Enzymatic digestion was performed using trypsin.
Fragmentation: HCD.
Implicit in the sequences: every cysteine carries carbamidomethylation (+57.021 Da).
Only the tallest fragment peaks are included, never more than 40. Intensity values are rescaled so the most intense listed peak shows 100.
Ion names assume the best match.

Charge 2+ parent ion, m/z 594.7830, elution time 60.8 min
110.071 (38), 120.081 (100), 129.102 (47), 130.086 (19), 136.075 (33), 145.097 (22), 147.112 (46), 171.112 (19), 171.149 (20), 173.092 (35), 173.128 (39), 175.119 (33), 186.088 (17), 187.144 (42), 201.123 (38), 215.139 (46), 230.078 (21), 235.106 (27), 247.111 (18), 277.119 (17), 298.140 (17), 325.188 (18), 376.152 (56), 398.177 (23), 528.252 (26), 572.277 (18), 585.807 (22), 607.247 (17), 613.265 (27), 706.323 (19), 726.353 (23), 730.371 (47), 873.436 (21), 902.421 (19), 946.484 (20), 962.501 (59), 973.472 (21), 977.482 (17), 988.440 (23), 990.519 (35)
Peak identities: 110.07 is immonium H, 120.08 is immonium F, 173.13 is a2, 201.12 is b2, 298.14 is b3-H2O, 398.18 is y3, 613.27 is y5, 726.35 is y6, 988.44 is y8
Leading candidate: VTDFLSQHQN, fairly high
Elemental formula: C51H77N15O18
Theoretical neutral mass: 1187.5571 Da
Bonds covered: 4 of 9
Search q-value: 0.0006